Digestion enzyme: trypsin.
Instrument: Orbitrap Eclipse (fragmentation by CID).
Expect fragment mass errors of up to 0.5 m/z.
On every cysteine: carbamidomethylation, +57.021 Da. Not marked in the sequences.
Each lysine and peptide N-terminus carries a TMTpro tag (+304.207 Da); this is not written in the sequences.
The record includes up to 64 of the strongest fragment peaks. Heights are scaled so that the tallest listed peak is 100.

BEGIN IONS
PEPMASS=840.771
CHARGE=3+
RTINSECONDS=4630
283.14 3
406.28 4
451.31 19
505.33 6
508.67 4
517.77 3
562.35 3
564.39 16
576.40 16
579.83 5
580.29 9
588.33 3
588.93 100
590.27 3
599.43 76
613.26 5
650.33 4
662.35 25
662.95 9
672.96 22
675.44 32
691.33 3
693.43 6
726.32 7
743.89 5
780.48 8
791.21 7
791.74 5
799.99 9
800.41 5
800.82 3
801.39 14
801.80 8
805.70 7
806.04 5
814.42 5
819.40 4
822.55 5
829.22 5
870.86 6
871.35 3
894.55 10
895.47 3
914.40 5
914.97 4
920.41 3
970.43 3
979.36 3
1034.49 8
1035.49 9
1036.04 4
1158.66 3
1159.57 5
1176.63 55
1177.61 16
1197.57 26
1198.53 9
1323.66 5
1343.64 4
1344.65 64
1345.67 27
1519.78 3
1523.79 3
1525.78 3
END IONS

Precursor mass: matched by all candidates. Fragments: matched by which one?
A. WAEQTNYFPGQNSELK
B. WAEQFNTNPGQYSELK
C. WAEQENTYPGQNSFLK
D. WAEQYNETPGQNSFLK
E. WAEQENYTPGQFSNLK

A

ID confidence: 0.99
Explained peaks: 451.31: y1, 562.35: b2, 564.39: y2, 579.83: y8-H2O²⁺, 588.93: y8²⁺, 599.43: b7²⁺, 662.35: y9²⁺, 672.96: b8²⁺, 675.44: y3-H2O, 691.33: b3, 693.43: y3, 743.89: y10²⁺, 780.48: y4, 801.39: b4-H2O or y11²⁺, 819.40: b4, 870.86: b12²⁺, 894.55: y5, 895.47: y5 M+1, 914.40: b13²⁺, 920.41: b5, 1034.49: b6, 1035.49: b15²⁺, 1158.66: y8-H2O, 1159.57: y8-NH3, 1176.63: y8, 1177.61: y8 M+1, 1197.57: b7, 1198.53: b7 M+1, 1323.66: y9, 1344.65: b8, 1345.67: b8 M+1